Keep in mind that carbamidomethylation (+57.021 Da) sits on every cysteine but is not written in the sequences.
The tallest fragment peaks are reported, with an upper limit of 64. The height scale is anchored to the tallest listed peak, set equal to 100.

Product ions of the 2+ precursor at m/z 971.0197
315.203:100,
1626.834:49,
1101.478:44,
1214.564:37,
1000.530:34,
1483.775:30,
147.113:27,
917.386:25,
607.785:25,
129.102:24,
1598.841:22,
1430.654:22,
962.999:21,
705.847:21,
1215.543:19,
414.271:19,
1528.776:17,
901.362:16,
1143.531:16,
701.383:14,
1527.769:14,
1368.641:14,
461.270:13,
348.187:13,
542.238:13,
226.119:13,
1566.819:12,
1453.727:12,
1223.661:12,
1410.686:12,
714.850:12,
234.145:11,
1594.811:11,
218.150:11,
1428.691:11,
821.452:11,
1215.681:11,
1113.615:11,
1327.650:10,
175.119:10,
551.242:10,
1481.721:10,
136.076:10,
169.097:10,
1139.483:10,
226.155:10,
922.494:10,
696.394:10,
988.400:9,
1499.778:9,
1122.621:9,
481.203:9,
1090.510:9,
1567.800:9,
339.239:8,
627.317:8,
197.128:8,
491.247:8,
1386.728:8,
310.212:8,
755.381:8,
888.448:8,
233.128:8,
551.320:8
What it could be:
1. RAEQEGDDSLLITVVPAK | 99%
Modifications: none
Formula: C83H141N23O30
Monoisotopic mass: 1940.0215 Da
Intensity explained: 52%
Backbone bonds with an ion: 10 of 17
Taxon: Mus musculus
Residues whose order the peaks leave open: R1-D8
Marked peaks: y1 147.11; y2 218.15; y3 315.20; y4 414.27; b8 901.36; b9 988.40; b10 1101.48; b10++ 551.24; b11 1214.56; b11++ 607.79; b12 1327.65; b13 1428.69; b13++ 714.85; b14 1527.77; b15 1626.83; y1-H2O 129.10; b10-H2O++ 542.24; b13-H2O 1410.69; b13-H2O++ 705.85; b14-H2O++ 755.38; a14 1499.78; a15 1598.84; PA internal 169.10; VP internal 197.13; b14 M+1 1528.78
Probable second peptide in the scan: KPLPDHVSIVEPKDEILPTTPISEQK [z=3] - b2 226.16; b3 339.24; y4 491.25; b5 551.32; y6 701.38; y9 1000.53; y10 1113.62

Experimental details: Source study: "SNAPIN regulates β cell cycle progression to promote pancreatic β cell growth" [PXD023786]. The sample material stems from Mus musculus. The sample: strain: Min6; material: pancreatic beta cell line cells; treatment: anti-Flag pull-down; extract: Flag immunoprecipitation eluate. The peptides come from proteins digested with trypsin. These are HCD spectra acquired on Orbitrap Fusion Lumos.